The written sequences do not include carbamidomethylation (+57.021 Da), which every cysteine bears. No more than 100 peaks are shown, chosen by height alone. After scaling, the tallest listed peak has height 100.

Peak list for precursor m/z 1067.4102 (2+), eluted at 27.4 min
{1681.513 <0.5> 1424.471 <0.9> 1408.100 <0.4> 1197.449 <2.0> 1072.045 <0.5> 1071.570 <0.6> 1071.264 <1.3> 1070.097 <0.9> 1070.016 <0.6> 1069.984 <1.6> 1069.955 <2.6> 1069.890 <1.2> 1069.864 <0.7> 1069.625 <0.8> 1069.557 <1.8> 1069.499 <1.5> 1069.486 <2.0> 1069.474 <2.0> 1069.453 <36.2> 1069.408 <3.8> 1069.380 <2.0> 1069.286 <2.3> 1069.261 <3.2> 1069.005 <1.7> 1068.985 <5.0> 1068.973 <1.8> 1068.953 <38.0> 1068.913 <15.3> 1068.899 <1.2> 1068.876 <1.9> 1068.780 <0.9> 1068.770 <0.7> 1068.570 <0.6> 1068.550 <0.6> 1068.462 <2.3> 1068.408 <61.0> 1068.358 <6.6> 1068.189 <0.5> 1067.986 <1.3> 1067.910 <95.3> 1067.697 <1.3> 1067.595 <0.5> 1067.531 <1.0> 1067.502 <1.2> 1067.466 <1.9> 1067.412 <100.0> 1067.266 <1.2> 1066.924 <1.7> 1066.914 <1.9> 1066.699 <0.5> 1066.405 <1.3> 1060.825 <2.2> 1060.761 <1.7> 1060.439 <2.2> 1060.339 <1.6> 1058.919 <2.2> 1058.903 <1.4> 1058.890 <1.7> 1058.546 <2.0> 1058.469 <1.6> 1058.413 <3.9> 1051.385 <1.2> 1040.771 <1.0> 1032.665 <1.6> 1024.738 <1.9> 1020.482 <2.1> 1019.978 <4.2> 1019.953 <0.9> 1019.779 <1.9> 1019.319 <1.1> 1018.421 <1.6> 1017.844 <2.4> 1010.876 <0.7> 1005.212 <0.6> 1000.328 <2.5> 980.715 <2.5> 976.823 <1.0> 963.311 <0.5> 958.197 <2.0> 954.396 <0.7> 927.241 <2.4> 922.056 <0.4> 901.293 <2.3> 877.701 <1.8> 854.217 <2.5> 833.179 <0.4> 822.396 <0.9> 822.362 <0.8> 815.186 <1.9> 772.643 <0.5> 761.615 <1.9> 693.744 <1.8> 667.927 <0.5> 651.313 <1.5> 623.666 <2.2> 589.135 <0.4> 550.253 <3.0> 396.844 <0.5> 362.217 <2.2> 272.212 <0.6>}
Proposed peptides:
  LPEIEEY[Phospho]Y[Phospho]DGNTSSNSR [highly likely, 90%]
Error: +3.8 ppm
Explained intensity: 23%
Bonds covered: 6 of 16
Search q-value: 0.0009
From protein: ATP-dependent RNA helicase DDX50 (DDX50, Q9BQ39)
Residues: 661-677
Taxon: Homo sapiens
Precursor neutral mass: 2132.806 Da
Ions assigned:
1067.41 precursor^2
1058.41 precursor-H2O^2
550.25 y5
1058.89 precursor-NH3^2
1018.42 precursor-H3PO4^2
651.31 y6
822.36 y8
954.40 b7
1010.88 y16^2
1681.51 y13

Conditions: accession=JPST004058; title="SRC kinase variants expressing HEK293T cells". Source species: Homo sapiens. Recorded for this sample: strain: HEK293T; material: cell lysate; extract: TiO2 phosphopeptide enrichment. Proteins were cut into peptides with trypsin.